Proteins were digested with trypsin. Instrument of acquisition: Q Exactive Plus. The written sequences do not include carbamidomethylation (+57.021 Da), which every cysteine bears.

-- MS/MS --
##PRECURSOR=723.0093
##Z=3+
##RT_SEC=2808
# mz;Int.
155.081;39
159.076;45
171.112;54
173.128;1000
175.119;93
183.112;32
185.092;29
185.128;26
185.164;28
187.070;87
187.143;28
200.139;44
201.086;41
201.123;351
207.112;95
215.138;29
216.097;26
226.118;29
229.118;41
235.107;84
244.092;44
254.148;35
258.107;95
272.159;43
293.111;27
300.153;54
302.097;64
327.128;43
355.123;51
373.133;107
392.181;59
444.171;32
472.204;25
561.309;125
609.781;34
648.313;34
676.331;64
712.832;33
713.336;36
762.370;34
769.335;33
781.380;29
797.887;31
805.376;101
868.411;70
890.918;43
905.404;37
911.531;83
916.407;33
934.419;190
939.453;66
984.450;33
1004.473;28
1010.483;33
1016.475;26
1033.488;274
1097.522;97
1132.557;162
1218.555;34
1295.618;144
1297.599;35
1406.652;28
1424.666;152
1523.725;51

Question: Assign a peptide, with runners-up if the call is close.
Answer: SLADGEAVEYVVEEDSNGRK
Probability correct: 0.99

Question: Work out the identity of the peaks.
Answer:
- int(AD-CO), 159.076
- int(AV), 171.112
- a2, 173.128
- b2-H2O, 183.112
- int(LA), 185.128
- int(AD), 187.070
- int(EA), 201.086
- b2, 201.123
- int(VE), 229.118
- int(ADG), 244.092
- b3-H2O, 254.148
- int(GEA), 258.107
- b3, 272.159
- int(EY), 293.111
- int(LAD), 300.153
- int(DGE), 302.097
- int(ADGE), 373.133
- int(VEY), 392.181
- y5, 561.309
- y11++, 648.313
- y6, 676.331
- y12++, 712.832
- y12++ isotope, 713.336
- y13++, 762.370
- y14++, 797.887
- y7, 805.376
- y16++, 890.918
- y8-H2O, 916.407
- y8, 934.419
- y9, 1033.488
- y10, 1132.557
- y11, 1295.618
- y12-H2O, 1406.652
- y12, 1424.666
- y13, 1523.725

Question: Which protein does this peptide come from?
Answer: CSD domain-containing protein (PTTT1_LOCUS41970, A0A8J9X8C8), residues 45 to 64.

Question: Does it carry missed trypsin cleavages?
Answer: Total missed: 1 (after R19).